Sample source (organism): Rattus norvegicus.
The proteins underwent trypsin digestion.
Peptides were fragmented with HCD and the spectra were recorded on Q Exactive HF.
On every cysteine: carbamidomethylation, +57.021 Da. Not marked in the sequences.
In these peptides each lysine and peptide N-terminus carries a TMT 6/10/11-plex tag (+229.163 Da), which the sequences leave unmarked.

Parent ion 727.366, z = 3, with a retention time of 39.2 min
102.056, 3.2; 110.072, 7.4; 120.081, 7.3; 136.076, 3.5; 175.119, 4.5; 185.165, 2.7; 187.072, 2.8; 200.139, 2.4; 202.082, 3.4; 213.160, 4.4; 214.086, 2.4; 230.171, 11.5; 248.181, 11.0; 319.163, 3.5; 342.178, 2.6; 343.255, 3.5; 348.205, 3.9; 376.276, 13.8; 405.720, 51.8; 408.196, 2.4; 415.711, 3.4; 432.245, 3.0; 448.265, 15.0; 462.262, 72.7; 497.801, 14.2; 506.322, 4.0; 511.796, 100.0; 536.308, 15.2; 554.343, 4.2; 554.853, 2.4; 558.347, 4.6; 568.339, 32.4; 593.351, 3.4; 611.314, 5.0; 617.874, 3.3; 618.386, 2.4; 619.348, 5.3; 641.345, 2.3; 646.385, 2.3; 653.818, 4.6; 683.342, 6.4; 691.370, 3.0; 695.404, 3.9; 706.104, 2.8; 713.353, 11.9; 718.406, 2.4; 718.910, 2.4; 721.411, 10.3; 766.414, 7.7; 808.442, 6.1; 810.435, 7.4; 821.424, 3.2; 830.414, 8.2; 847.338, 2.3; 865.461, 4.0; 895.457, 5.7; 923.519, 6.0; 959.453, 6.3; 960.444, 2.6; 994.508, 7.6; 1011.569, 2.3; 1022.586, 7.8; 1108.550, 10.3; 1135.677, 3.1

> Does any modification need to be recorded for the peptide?
Yes, modified as follows: oxidation on M12.

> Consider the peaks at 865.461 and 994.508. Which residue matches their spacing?
The spacing comes out at 129.047. That corresponds to glutamate (E), residue mass 129.043.

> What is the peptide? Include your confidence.
IYSQSGENIEFM[Oxidation]CK (prob. 0.99)

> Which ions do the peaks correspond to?
imm(E)	102.056
imm(F)	120.081
imm(Y)	136.076
cleaved tag	230.171
y3++	342.178
b1	343.255
y1	376.276
y4++	415.711
b2	506.322
y2	536.308
b3	593.351
y3-CH4SO	619.348
y3	683.342
b4	721.411
y4-CH4SO	766.414
b5	808.442
y4	830.414
b6	865.461
y5-CH4SO	895.457
y5	959.453
b7	994.508
b8	1108.550

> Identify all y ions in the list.
y1, y2, y3, y4 and y5.